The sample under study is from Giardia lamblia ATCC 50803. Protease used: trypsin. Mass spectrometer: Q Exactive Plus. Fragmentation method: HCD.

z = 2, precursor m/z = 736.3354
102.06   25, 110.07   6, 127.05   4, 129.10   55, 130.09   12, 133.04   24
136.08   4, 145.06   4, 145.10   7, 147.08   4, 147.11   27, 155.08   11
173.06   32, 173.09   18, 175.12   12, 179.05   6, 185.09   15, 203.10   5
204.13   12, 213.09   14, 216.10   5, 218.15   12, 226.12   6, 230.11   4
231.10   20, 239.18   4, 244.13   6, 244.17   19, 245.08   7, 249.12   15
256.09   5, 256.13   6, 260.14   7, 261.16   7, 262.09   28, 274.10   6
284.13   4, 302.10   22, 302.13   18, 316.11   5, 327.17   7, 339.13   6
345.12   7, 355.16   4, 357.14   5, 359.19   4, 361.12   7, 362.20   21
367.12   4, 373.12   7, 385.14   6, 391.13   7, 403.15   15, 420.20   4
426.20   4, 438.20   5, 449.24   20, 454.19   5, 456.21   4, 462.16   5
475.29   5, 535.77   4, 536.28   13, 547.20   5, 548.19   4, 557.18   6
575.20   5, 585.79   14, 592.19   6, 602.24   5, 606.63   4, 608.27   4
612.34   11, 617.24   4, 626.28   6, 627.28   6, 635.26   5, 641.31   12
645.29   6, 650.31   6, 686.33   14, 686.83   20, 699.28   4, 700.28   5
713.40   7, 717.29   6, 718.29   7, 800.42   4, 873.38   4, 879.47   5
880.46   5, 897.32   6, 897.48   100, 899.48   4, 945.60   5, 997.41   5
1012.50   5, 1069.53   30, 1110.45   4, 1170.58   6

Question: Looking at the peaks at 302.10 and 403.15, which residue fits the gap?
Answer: A gap of 101.05 fits threonine (T), residue mass 101.05.

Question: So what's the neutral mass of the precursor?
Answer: The neutral mass is 1470.656 Da, from (m/z − 1.00728) × 2.

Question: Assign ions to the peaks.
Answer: y1 at 147.11 | y2 at 261.16 | y3 at 362.20 | y4 at 475.29 | y5 at 612.34 | y6 at 713.40 | y7 at 800.42 | y8 at 897.48 | y8++ at 449.24 | y9 at 1012.50 | y10 at 1069.53 | y11 at 1170.58 | y11++ at 585.79 | y12++ at 650.31 | b2 at 173.06 | b3 at 302.10 | b4 at 403.15 | b6 at 575.20 | b11 at 1110.45 | y1-H2O at 129.10 | y1-NH3 at 130.09 | y2-NH3 at 244.13 | y8-H2O at 879.47 | y8-NH3 at 880.46 | y12-H2O++ at 641.31 | b4-H2O at 385.14 | b6-H2O at 557.18 | a2 at 145.06 | a3 at 274.10 | a6 at 547.20 | int(GDPS) at 357.14 | int(PSTHL) at 536.28 | imm E at 102.06 | imm H at 110.07

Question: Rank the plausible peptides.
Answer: GDETGDPSTHLTNK 0.99

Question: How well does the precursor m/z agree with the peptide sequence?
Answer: The m/z should be 736.3366 in theory, so the error is -1.6 ppm.

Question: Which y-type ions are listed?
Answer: y1, y2, y3, y4, y5, y6, y7, y8, y9, y10, y11 and y12.

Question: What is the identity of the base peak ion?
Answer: m/z 897.48, ion y8, the last 8 residues (PSTHLTNK), charge 1+.

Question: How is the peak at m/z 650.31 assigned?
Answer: The annotation at m/z 650.31 is y12++, which stands for the last 12 residues (ETGDPSTHLTNK), charge 2+.